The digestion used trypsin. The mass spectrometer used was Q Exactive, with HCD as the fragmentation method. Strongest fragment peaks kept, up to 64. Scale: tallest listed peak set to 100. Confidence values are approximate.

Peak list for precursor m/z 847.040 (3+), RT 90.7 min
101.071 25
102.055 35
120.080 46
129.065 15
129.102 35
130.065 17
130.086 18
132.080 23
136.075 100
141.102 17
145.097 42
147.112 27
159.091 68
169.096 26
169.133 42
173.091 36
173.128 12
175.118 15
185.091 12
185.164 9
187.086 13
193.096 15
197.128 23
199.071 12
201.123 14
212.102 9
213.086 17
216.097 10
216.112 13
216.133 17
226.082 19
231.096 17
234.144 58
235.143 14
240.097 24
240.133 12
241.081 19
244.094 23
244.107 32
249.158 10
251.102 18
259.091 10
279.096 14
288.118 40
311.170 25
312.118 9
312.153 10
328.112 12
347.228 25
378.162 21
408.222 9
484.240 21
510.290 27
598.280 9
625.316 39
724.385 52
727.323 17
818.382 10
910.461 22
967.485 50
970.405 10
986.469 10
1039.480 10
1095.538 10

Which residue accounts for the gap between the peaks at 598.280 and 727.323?
The observed gap, 129.043, agrees with the residue mass of glutamate (E), 129.043.

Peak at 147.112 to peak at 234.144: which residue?
The two peaks differ by 87.032; this matches serine (S), residue mass 87.032.

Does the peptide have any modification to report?
No modifications to list.

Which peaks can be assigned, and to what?
147.112 [y1 +K], 234.144 [y2 +S], 347.228 [y3 +L], 510.290 [y4 +Y], 625.316 [y5 +D], 724.385 [y6 +V], 910.461 [y7 +W], 967.485 [y8 +G], 1095.538 [y9 +Q], 173.091 [b2 +TA], 288.118 [b3 +D], 484.240 [b5 +PV], 598.280 [b6 +N], 727.323 [b7 +E], 970.405 [b9 +NE], 129.102 [y1-18], 130.086 [y1-17], 216.133 [y2-18], 145.097 [a2], 169.133 [internal PV-28], 173.128 [internal LS-28], 185.091 [internal DP-28], 197.128 [internal PV], 201.123 [internal LS], 213.086 [internal DP], 216.097 [internal NE-28], 216.112 [internal GW-28], 226.082 [internal NE-18], 231.096 [internal TE], 241.081 [internal EE-18], 244.094 [internal NE], 244.107 [internal GW], 251.102 [internal DY-28], 259.091 [internal EE], 279.096 [internal DY], 311.170 [internal PVN], 312.153 [internal DPV], 378.162 [internal VDY], 101.071 [Imm-Q], 102.055 [Imm-E], 136.075 [Imm-Y], 159.091 [Imm-W]

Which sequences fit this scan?
TADPVNENEDTEEQGWVDYLSK - 99%

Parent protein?
BMA-ATG-18 (bma-atg-18.1, A0A0H5S3V5), residues 298 to 319.

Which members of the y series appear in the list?
y1, y2, y3, y4, y5, y6, y7, y8 and y9.

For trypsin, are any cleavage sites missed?
No missed sites.